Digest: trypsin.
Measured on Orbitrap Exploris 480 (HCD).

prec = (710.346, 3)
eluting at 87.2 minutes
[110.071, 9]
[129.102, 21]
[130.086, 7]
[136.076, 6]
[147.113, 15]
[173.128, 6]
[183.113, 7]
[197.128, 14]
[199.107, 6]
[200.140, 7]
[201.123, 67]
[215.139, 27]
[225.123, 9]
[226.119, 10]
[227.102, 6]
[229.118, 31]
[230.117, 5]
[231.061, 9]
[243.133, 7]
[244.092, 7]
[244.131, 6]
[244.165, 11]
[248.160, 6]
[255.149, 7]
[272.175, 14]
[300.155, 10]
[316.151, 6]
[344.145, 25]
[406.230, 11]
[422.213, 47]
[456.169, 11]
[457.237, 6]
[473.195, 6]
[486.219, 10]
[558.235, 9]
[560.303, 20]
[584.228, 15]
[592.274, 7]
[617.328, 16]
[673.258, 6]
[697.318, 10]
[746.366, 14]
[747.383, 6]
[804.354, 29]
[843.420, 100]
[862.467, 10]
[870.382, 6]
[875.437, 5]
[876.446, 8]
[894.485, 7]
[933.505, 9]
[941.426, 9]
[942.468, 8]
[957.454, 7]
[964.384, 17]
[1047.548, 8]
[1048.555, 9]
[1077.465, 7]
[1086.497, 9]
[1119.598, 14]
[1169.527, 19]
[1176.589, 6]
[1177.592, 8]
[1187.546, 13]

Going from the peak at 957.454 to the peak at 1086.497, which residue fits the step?
The spacing comes out at 129.043. That corresponds to glutamate (E), residue mass 129.043.

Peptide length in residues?
A total of 19 residues.

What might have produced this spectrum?
  DLAGELDKDETVPENDQIK (almost certain)

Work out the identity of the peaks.
y1-H2O at 129.102, y1-NH3 at 130.086, y1 at 147.113, int. VP at 197.128, int. PE-CO at 199.107, a2 at 201.123, int. EL-CO at 215.139, int. EL-H2O at 225.123, int. PE at 227.102, b2 at 229.118, int. EL at 243.133, int. EN at 244.092, int. DK at 244.131, b3 at 300.155, y7²⁺ at 422.213, int. PEND at 456.169, b5 at 486.219, int. PENDQ at 584.228, y5 at 617.328, int. PENDQI at 697.318, y6 at 746.366, y7 at 843.420, b9 at 957.454, b10 at 1086.497, b11-H2O at 1169.527, b11 at 1187.546
Likely interfering peptide: DDILC(+57.02)PDC(+57.02)GKDI (2+), giving b2 at 231.061, b3 at 344.145, y5 at 592.274, y7 at 804.354, y8 at 964.384, y9 at 1077.465